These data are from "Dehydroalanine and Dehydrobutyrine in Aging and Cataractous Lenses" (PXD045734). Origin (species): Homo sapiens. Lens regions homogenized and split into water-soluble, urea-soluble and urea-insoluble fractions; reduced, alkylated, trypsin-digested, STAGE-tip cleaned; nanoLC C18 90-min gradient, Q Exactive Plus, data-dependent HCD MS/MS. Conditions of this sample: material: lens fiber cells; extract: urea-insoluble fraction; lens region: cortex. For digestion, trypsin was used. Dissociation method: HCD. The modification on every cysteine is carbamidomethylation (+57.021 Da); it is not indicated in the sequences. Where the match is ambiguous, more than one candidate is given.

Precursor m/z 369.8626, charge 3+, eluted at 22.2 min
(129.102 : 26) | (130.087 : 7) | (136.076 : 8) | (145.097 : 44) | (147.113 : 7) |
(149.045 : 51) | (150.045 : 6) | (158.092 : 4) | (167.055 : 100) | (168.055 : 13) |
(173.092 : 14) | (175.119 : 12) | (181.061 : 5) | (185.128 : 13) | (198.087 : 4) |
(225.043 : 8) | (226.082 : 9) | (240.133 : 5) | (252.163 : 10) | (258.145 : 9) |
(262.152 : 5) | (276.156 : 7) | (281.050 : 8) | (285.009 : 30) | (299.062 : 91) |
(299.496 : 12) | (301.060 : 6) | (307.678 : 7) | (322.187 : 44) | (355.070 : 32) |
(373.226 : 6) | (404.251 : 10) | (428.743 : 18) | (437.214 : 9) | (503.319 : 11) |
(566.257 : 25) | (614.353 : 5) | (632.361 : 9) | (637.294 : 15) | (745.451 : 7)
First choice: M[+15.9949]SQLEVKEK
Reliability: 0.99
Elemental formula: C46H82N12O17S | Precursor mass error: +1.6 ppm | Cleavages seen: 6 of 8 | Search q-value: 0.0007 | From protein: Desmoplakin (DSP, P15924) | Position in protein: 316-324 | Organism: Homo sapiens | Residues whose order the peaks leave open: M1-Q3
Marked peaks: 147.113 is y1; 276.156 is y2; 404.251 is y3; 503.319 is y4; 252.163 is y4^2; 632.361 is y5; 745.451 is y6; 373.226 is y6^2; 129.102 is y1-H2O; 130.087 is y1-NH3; 258.145 is y2-H2O; 614.353 is y5-H2O; 307.678 is y5-H2O^2; 428.743 is y7-NH3^2